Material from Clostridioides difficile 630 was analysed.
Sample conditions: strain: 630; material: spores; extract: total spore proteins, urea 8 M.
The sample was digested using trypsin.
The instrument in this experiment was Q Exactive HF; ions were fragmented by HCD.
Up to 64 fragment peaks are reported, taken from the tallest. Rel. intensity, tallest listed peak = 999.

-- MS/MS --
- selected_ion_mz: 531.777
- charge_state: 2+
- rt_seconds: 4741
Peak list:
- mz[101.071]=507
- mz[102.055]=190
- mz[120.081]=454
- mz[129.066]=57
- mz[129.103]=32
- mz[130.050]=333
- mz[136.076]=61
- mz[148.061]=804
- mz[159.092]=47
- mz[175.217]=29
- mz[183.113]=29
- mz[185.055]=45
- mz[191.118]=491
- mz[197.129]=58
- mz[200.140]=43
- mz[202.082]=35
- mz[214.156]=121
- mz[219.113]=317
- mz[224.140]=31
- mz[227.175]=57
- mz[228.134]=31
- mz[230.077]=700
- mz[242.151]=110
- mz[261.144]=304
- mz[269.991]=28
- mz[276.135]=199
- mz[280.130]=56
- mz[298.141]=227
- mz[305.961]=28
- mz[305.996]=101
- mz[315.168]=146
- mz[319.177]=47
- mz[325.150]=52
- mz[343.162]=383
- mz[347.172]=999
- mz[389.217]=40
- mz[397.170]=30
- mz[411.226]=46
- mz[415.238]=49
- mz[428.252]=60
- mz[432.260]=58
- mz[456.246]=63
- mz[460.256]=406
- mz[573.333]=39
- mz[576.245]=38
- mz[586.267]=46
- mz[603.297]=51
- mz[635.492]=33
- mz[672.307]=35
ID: AFQIIDNIE
Confidence in the match: 99%
Calculated monoisotopic mass: 1061.5393 Da; Share of listed intensity explained: 83%; From protein: Pyridoxal phosphate-dependent transferase (CD630_25020, Q182I8); Position in protein: 359-367; Taxon: Clostridioides difficile
Fragment ions:
101.071,imm(Q)
102.055,imm(E)
120.081,imm(F)
130.050,y1-H2O
148.061,y1
191.118,a2
200.140,internal NI-CO
202.082,internal DN-CO
214.156,internal QI-CO
219.113,b2
227.175,internal II
228.134,internal NI
230.077,internal DN
242.151,internal QI
261.144,y2
276.135,internal FQ
319.177,a3
343.162,internal IDN
347.172,b3
389.217,internal FQI
432.260,a4
456.246,internal IIDN
460.256,b4
586.267,y5-NH3
603.297,y5